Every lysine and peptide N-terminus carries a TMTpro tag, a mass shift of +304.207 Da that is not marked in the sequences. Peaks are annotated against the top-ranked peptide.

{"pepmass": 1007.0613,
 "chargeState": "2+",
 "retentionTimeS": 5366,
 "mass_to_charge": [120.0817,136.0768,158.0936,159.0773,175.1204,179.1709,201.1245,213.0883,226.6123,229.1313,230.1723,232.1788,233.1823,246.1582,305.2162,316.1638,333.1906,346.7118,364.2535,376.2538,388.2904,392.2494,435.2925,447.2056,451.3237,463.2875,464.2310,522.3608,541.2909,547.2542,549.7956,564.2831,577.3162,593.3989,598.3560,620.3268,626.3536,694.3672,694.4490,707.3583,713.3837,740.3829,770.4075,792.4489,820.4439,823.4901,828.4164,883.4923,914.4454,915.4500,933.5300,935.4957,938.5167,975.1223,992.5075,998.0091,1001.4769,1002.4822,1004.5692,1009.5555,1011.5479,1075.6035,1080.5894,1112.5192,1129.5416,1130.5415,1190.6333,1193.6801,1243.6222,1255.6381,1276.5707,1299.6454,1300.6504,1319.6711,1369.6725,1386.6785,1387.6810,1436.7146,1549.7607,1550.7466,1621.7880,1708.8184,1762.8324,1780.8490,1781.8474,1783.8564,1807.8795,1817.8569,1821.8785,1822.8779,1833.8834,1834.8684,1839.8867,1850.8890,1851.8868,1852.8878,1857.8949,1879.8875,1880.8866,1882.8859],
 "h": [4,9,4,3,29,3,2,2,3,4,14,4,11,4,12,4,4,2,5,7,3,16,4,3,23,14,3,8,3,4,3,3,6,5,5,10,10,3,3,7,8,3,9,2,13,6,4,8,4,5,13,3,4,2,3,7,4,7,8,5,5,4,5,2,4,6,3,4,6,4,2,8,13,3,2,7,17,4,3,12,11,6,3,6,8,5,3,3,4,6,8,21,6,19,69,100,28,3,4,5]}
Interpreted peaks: y1 +K at 451.3237 | y2 +A at 522.3608 | y3 +A at 593.3989 | y4 +T at 694.4490 | y5 +E at 823.4901 | y6 +D at 938.5167 | y7 +A at 1009.5555 | y8 +A at 1080.5894 | y9 +L at 1193.6801 | b1 +A at 376.2538 | b3 +ED at 620.3268 | b4 +S at 707.3583 | b5 +L at 820.4439 | b6 +L at 933.5300 | b7 +A at 1004.5692 | b8 +A at 1075.6035 | b9 +D at 1190.6333 | b10 +E at 1319.6711 | a5 at 792.4489 | cleaved tag at 305.2162
Proposed sequence: AEDSLLAADETAAK - confident
Calculated mass: 2012.0923 Da; Error: +7.8 ppm; Matched intensity: 18%; Cleavages seen: 12 of 13; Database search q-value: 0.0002; Measured neutral mass: 2012.108 Da; Order taken from the database: E2-D3

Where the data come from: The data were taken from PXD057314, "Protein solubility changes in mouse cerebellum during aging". Organism: Mus musculus. The sample: run type: fraction series; material: cerebellum; fraction: 42. Enzyme: trypsin. The spectra come from Orbitrap Exploris 480, and fragmentation was by HCD.